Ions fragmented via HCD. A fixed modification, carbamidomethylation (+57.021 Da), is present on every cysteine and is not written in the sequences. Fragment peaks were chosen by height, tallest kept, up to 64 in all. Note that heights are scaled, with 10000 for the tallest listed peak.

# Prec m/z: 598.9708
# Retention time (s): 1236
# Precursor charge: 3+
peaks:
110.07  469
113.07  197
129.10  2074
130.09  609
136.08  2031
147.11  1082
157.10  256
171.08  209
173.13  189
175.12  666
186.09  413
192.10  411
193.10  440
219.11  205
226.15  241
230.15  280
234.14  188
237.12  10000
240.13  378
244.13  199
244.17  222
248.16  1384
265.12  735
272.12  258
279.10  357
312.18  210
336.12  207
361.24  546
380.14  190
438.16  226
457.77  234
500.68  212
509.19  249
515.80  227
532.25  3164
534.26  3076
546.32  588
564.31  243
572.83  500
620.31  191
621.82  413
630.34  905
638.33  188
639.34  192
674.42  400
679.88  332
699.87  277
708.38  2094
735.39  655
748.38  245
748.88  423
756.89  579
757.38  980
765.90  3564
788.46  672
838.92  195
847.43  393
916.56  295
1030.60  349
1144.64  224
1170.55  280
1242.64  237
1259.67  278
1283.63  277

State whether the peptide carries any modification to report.
Yes, it carries deamidation on N3.

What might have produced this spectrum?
{"TYN[Deamidated]GVDNNKNKGQLTK": "very strong"}

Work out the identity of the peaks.
147.11 -> y1, 248.16 -> y2, 361.24 -> y3, 546.32 -> y5, 674.42 -> y6, 788.46 -> y7, 916.56 -> y8, 1030.60 -> y9, 515.80 -> y9^2, 1144.64 -> y10, 572.83 -> y10^2, 1259.67 -> y11, 630.34 -> y11^2, 679.88 -> y12^2, 708.38 -> y13^2, 765.90 -> y14^2, 847.43 -> y15^2, 265.12 -> b2, 380.14 -> b3, 129.10 -> y1-H2O, 130.09 -> y1-NH3, 230.15 -> y2-H2O, 564.31 -> y10-NH3^2, 1242.64 -> y11-NH3, 621.82 -> y11-NH3^2, 699.87 -> y13-NH3^2, 756.89 -> y14-H2O^2, 757.38 -> y14-NH3^2, 838.92 -> y15-NH3^2, 237.12 -> a2, 157.10 -> int GV, 186.09 -> int GQ, 272.12 -> int N[Deamidated]GV, 279.10 -> int YN[Deamidated], 336.12 -> int YN[Deamidated]G, 136.08 -> imm(Y)

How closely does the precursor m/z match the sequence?
Expected m/z 598.9709; deviation -0.1 ppm.

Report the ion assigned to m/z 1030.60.
mz=1030.60; ion=y9; description=the last 9 residues (NKNKGQLTK), charge 1+

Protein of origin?
Septin-7 (SEPTIN7, Q16181), residues 318 to 333.

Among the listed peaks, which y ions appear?
y1, y2, y3, y5, y6, y7, y8, y9, y10, y11, y12, y13, y14 and y15.